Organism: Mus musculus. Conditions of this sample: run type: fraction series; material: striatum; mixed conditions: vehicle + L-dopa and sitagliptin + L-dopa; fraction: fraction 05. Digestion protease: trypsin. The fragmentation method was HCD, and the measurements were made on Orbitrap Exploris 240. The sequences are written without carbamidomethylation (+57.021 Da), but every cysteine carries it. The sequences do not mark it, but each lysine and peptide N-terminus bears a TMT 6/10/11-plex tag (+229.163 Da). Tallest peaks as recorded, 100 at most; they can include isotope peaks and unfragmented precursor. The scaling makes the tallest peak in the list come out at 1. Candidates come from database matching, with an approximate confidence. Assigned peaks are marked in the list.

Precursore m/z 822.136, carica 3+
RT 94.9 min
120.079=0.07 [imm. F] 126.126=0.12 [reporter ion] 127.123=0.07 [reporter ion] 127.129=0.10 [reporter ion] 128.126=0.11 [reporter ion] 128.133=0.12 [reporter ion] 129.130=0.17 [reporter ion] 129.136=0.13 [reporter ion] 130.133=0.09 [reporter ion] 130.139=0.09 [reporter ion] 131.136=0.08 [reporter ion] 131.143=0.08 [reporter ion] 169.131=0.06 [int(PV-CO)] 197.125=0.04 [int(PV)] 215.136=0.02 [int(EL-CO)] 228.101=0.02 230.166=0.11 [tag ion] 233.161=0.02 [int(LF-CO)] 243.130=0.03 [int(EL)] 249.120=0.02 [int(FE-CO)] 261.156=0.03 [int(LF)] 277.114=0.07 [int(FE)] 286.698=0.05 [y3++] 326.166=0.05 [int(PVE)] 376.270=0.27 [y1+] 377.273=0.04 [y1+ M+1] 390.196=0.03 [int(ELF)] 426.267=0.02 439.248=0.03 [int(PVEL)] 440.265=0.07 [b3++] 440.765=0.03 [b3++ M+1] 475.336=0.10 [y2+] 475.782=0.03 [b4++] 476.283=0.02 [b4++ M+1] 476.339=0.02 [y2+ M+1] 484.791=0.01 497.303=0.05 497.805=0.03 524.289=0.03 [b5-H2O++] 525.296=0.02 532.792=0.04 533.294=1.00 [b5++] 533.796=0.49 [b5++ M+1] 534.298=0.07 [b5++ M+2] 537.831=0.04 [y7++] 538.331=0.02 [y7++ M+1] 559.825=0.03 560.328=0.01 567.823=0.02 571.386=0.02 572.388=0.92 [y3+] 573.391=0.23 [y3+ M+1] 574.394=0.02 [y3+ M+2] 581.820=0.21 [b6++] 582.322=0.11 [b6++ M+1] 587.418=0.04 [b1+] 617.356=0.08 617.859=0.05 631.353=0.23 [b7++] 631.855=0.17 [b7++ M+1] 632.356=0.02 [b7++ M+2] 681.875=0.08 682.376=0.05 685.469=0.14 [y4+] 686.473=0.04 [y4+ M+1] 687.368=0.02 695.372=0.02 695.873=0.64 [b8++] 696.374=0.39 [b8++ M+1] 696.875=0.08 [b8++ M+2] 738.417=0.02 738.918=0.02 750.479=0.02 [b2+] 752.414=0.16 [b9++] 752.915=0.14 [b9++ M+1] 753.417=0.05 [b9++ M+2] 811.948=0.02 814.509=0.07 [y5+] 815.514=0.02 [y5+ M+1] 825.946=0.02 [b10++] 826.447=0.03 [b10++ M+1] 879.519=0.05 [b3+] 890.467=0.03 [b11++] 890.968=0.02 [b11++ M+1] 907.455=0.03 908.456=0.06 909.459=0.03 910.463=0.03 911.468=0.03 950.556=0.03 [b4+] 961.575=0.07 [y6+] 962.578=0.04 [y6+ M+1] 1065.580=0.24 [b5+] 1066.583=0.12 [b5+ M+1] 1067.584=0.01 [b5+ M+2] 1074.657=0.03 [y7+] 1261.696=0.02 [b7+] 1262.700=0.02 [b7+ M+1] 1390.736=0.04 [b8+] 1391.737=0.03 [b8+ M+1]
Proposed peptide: KYEADPVELFEIPVK
Estimated probability: 0.99
Molecular formula: C108[13C]12H189N20[15N]3O31
Share of listed intensity explained: 91%
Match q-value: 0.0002
From protein: Glycerophosphocholine phosphodiesterase GPCPD1 (Gpcpd1, Q8C0L9)
Position in protein: 387-401
Taxon: Mus musculus
Precursor neutral mass: 2463.386 Da
Order not shown by the fragments: none